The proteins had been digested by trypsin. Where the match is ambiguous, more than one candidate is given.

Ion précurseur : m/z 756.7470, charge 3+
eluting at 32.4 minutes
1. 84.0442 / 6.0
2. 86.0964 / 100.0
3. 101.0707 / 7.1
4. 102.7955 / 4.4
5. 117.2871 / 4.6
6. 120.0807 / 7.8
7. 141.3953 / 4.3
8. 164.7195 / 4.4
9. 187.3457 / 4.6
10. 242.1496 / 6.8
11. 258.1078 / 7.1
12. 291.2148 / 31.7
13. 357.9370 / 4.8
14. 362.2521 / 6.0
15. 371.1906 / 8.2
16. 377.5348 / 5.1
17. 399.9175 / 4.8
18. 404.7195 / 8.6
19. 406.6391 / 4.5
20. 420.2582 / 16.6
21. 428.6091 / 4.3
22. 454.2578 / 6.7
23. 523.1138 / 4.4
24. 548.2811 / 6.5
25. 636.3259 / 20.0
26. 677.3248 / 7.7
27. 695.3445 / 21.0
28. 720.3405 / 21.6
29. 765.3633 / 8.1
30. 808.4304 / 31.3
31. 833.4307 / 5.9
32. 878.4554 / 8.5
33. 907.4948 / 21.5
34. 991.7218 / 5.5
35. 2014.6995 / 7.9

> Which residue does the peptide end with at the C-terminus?
Lysine (K)

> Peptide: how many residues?
Its length is 17 residues.

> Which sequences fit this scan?
  [iTRAQ4plex]-QSTSFLVLQEILESEEK[iTRAQ4plex] - 99%

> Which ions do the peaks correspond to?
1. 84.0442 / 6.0 [imm(E-H2O)]
2. 86.0964 / 100.0 [imm(L/I)]
3. 101.0707 / 7.1 [imm(Q)]
4. 102.7955 / 4.4 [unknown]
5. 117.2871 / 4.6 [unknown]
6. 120.0807 / 7.8 [imm(F)]
7. 141.3953 / 4.3 [unknown]
8. 164.7195 / 4.4 [unknown]
9. 187.3457 / 4.6 [unknown]
10. 242.1496 / 6.8 [int. LQ]
11. 258.1078 / 7.1 [int. QE]
12. 291.2148 / 31.7 [y1]
13. 357.9370 / 4.8 [unknown]
14. 362.2521 / 6.0 [unknown]
15. 371.1906 / 8.2 [int. LQE]
16. 377.5348 / 5.1 [unknown]
17. 399.9175 / 4.8 [unknown]
18. 404.7195 / 8.6 [unknown]
19. 406.6391 / 4.5 [unknown]
20. 420.2582 / 16.6 [y2]
21. 428.6091 / 4.3 [unknown]
22. 454.2578 / 6.7 [unknown]
23. 523.1138 / 4.4 [unknown]
24. 548.2811 / 6.5 [b4]
25. 636.3259 / 20.0 [y4]
26. 677.3248 / 7.7 [b5-H2O]
27. 695.3445 / 21.0 [b5]
28. 720.3405 / 21.6 [unknown]
29. 765.3633 / 8.1 [y5]
30. 808.4304 / 31.3 [b6]
31. 833.4307 / 5.9 [unknown]
32. 878.4554 / 8.5 [y6]
33. 907.4948 / 21.5 [b7]
34. 991.7218 / 5.5 [unknown]
35. 2014.6995 / 7.9 [unknown]

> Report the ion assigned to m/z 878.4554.
m/z 878.4554, ion y6, the last 6 residues (LESEEK), charge 1+.

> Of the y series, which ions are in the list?
y1, y2, y4, y5 and y6.